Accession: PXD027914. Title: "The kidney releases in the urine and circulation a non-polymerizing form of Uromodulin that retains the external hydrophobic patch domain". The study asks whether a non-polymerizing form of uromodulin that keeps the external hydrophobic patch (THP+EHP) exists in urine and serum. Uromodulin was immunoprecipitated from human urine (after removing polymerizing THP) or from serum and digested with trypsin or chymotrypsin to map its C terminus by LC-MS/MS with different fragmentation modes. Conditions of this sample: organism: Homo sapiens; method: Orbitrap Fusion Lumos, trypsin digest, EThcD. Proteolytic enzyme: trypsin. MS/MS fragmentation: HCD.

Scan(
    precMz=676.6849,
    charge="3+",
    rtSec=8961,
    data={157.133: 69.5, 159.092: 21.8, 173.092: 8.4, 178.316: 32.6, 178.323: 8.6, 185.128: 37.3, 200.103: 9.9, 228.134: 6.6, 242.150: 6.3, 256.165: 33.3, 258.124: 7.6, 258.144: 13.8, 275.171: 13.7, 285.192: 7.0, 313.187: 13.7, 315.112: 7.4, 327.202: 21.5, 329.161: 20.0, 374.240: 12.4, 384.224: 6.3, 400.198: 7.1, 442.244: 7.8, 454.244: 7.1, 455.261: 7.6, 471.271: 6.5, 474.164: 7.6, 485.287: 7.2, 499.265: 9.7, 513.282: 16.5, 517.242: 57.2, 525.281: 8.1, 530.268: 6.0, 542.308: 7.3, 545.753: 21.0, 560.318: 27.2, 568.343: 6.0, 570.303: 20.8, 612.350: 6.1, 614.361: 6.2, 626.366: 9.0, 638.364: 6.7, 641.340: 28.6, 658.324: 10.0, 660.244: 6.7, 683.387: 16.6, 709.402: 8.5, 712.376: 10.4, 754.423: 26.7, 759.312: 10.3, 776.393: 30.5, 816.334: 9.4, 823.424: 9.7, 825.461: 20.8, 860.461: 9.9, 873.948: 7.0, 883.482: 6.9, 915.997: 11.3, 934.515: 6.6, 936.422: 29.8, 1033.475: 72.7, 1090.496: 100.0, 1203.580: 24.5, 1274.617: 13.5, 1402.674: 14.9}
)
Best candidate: AIAAWLGAALGPC(cam)TDWVQK (prob. 0.99)
Modifications: carbamidomethylation on C13 | Calculated mass: 2027.0299 Da | Precursor mass error: +1.5 ppm | Bonds covered: 15 of 18 | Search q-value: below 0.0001
Assignments:
157.133	a2
159.092	Imm-W
185.128	b2
200.103	internal-GAA
228.134	internal-VQ
242.150	internal-LGA
256.165	b3
258.124	internal-AW
258.144	y2-NH3
275.171	y2
313.187	internal-LGAA
315.112	internal-GPC(cam)
327.202	b4
329.161	internal-AAW
374.240	y3
442.244	internal-IAAW
474.164	internal-PC(cam)TD
485.287	a5
513.282	b5
517.242	y8^2
542.308	y4-H2O
545.753	y9^2
560.318	y4
626.366	b6
658.324	y5-NH3
660.244	internal-PC(cam)TDW
683.387	b7
754.423	b8
759.312	internal-PC(cam)TDWV
776.393	y6
825.461	b9
936.422	y7
1033.475	y8
1090.496	y9
1203.580	y10
1274.617	y11
1402.674	y13